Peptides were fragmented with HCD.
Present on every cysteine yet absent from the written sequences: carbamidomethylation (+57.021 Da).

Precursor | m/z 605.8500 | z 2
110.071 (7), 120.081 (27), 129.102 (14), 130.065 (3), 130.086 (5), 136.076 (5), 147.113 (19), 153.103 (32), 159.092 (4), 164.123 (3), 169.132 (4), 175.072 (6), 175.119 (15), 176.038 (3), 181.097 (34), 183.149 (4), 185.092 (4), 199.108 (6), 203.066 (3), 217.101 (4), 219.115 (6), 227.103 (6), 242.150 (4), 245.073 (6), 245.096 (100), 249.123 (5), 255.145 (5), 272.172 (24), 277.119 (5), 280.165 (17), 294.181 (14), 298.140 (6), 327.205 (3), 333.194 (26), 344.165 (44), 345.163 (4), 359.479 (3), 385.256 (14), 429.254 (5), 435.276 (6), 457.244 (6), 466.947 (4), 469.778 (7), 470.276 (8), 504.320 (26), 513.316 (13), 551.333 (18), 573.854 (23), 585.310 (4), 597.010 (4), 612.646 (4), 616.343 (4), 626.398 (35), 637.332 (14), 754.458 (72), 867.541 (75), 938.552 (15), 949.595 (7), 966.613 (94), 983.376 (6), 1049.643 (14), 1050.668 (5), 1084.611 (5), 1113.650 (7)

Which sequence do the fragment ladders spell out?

The neutral mass is 1209.685 Da for the 2+ precursor at m/z 605.8500.

y ions: C-terminus first, starting mass water plus a proton (19.018):
y1 175.119: +156.101 = R
y2 272.172: +97.053 = P
y3 385.256: +113.084 = L/I
y4 513.316: +128.060 = Q
y5 626.398: +113.082 = L/I
y6 754.458: +128.060 = Q
y7 867.541: +113.083 = L/I
y8 966.613: +99.072 = V
y9 1113.650: +147.037 = M(+15.99)
MH+ minus the last y ion: 97.04 = P

The b series is read from the N-terminus and starts from a proton (1.007):
b2 245.096: +244.089 = a gap that could be D + E, or M(+15.99) + P
b3 344.165: +99.069 = V
b4 457.244: +113.079 = L/I
b5 585.310: +128.066 = Q

So the match is PM(+15.99)VIQLQLPR, and its mass works out to 1209.690 Da. Caveat: nothing in these steps tells L from I.

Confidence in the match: fairly confident
Fragment assignments: 175.119 y1, 181.097 b2-CH4SO, 217.101 a2, 242.150 int IQ, 245.096 b2, 255.145 y2-NH3, 272.172 y2, 280.165 b3-CH4SO, 344.165 b3, 385.256 y3, 429.254 a4, 457.244 b4, 513.316 y4, 573.854 p-CH4SO^2, 585.310 b5, 626.398 y5, 754.458 y6, 867.541 y7, 966.613 y8, 1049.643 y9-CH4SO, 1113.650 y9